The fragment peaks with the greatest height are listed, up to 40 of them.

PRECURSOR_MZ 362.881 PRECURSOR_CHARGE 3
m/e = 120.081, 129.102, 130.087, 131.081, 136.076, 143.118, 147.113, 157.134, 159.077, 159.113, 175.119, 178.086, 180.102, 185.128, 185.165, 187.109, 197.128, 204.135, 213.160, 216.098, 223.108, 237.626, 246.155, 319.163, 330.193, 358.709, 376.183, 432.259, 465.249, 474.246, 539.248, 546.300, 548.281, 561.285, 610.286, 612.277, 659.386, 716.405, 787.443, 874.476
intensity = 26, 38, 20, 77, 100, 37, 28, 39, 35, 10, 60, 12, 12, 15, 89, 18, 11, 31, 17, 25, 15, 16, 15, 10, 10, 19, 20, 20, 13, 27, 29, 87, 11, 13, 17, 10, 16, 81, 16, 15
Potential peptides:
1. LVSAGINK(+58.01)AR, probability 75%
2. none of these, probability 25%
Ion assignments: a2 = 185.165, y4 = 546.300, y6 = 716.405, y1 = 175.119, int. SAG = 216.098, y3 = 432.259, y6++ = 358.709, b2 = 213.160, y7 = 787.443, y5 = 659.386, y8 = 874.476, y2 = 246.155, y5++ = 330.193

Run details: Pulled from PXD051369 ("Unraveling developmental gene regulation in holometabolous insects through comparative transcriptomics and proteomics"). The material is from Bombyx mori. Conditions of this sample: material: whole animal; time: egg, freshly laid (white); stage: egg. For digestion, trypsin was used. Acquired on Orbitrap Exploris 480 with HCD.